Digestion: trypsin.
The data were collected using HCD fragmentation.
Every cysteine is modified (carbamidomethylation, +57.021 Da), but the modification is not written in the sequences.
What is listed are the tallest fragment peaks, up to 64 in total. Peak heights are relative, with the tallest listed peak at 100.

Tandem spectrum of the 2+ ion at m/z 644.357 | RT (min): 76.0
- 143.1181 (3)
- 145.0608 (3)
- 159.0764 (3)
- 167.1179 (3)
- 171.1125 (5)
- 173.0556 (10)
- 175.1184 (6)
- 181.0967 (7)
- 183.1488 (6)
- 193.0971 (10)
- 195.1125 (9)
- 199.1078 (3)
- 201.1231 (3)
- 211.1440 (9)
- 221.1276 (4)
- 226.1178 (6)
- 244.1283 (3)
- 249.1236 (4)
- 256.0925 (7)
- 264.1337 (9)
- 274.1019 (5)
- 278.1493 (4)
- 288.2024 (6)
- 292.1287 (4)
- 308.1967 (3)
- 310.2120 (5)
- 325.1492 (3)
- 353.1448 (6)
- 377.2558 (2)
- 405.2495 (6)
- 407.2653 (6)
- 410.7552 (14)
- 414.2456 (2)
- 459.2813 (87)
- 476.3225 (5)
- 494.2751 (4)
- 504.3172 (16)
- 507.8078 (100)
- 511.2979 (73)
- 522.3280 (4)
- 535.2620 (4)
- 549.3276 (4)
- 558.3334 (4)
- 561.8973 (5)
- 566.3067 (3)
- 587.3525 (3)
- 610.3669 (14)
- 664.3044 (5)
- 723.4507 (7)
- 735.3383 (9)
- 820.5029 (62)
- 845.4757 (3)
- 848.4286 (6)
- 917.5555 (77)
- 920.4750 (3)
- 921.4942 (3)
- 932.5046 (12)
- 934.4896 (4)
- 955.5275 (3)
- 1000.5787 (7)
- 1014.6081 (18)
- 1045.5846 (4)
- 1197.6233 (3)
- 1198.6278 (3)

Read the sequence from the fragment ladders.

The precursor has m/z 644.357 and charge 2+, which gives a neutral mass of 1286.699 Da.

y ladder as read from the C-terminus, with water plus a proton (19.018) as the base:
y1 175.1184: +156.1006 = R
y? 414.2456: +239.1272 = an unresolved gap
y? 511.2979: +97.0523 = P
y? 610.3669: +99.0690 = V
y? 723.4507: +113.0838 = L/I
y? 820.5029: +97.0522 = P
y? 917.5555: +97.0526 = P
y? 1014.6081: +97.0526 = P
Intact peptide (MH+) less the final y ion: 273.10 = possibly C(+57.02) + L/I, or S + W

b ladder as read from the N-terminus, with a proton (1.007) as the base:
b? 173.0556: +172.0483 = possibly D + G
b? 274.1019: +101.0463 = T

What the steps support is [172.0483]TPPPLVP[239.1272]R; they leave the rest open. I and L are not distinguished.

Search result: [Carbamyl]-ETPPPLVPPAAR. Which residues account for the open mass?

- [Carbamyl]-E: calculated 172.048, observed 172.0483
- PAA: calculated 239.127, observed 239.1272
Calculated mass 1286.698 Da; observed 1286.699 Da.

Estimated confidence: 0.99
What each peak is: a1 145.06, PP-CO internal 167.12, TP-CO internal 171.11, b1 173.06, y1 175.12, TP-H2O internal 181.10, PL-CO internal 183.15, PP internal 195.11, TP internal 199.11, PL internal 211.14, b2-H2O 256.09, b2 274.10, PPL internal 308.20, PLV internal 310.21, b3-H2O 353.14, PPPL internal 405.25, PPLV internal 407.27, y8(2+) 410.76, y4 414.25, y9(2+) 459.28, y5-NH3 494.28, PPPLV internal 504.32, y10(2+) 507.81, y5 511.30, y11-H2O(2+) 549.33, y11(2+) 558.33, y6 610.37, y7 723.45, y8 820.50, y9 917.56, y10 1014.61